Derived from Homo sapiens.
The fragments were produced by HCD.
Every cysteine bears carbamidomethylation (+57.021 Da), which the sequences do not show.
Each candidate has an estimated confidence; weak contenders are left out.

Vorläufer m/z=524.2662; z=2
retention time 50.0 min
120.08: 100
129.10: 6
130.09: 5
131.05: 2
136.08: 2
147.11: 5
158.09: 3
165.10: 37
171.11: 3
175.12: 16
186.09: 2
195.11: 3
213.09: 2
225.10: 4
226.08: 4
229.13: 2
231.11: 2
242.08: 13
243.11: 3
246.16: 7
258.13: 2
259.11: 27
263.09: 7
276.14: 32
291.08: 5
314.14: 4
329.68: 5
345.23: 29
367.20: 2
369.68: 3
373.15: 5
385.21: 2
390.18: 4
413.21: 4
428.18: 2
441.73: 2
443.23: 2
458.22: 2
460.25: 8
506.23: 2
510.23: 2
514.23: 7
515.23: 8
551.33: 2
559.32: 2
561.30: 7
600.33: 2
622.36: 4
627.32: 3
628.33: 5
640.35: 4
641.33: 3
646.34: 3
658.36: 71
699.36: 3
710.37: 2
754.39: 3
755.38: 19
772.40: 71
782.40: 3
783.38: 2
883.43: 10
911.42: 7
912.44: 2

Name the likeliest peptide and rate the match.
1. FQNPTDVAR, probability 99%

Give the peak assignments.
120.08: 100 [imm F]
129.10: 6 [unknown]
130.09: 5 [unknown]
131.05: 2 [unknown]
136.08: 2 [unknown]
147.11: 5 [unknown]
158.09: 3 [y1-NH3]
165.10: 37 [unknown]
171.11: 3 [int VA]
175.12: 16 [y1]
186.09: 2 [unknown]
195.11: 3 [unknown]
213.09: 2 [unknown]
225.10: 4 [unknown]
226.08: 4 [unknown]
229.13: 2 [y2-NH3]
231.11: 2 [unknown]
242.08: 13 [unknown]
243.11: 3 [int QN]
246.16: 7 [y2]
258.13: 2 [b2-H2O]
259.11: 27 [b2-NH3]
263.09: 7 [unknown]
276.14: 32 [b2]
291.08: 5 [unknown]
314.14: 4 [int PTD]
329.68: 5 [y6 2+]
345.23: 29 [y3]
367.20: 2 [unknown]
369.68: 3 [unknown]
373.15: 5 [b3-NH3]
385.21: 2 [unknown]
390.18: 4 [b3]
413.21: 4 [int PTDV]
428.18: 2 [int NPTD]
441.73: 2 [y8-H2O 2+]
443.23: 2 [y4-NH3]
458.22: 2 [unknown]
460.25: 8 [y4]
506.23: 2 [unknown]
510.23: 2 [unknown]
514.23: 7 [unknown]
515.23: 8 [unknown]
551.33: 2 [unknown]
559.32: 2 [unknown]
561.30: 7 [y5]
600.33: 2 [unknown]
622.36: 4 [unknown]
627.32: 3 [unknown]
628.33: 5 [unknown]
640.35: 4 [y6-H2O]
641.33: 3 [y6-NH3]
646.34: 3 [unknown]
658.36: 71 [y6]
699.36: 3 [unknown]
710.37: 2 [unknown]
754.39: 3 [y7-H2O]
755.38: 19 [y7-NH3]
772.40: 71 [y7]
782.40: 3 [unknown]
783.38: 2 [unknown]
883.43: 10 [y8-NH3]
911.42: 7 [unknown]
912.44: 2 [unknown]

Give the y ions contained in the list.
y1, y2, y3, y4, y5, y6 and y7.

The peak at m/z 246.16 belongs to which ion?
mz=246.16; ion=y2; description=the last 2 residues (AR), charge 1+

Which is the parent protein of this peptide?
Serine/threonine-protein kinase B-raf (BRAF, P15056), residues 138 to 146.

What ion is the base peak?
At m/z 120.08: imm F, corresponding to the immonium ion of phenylalanine.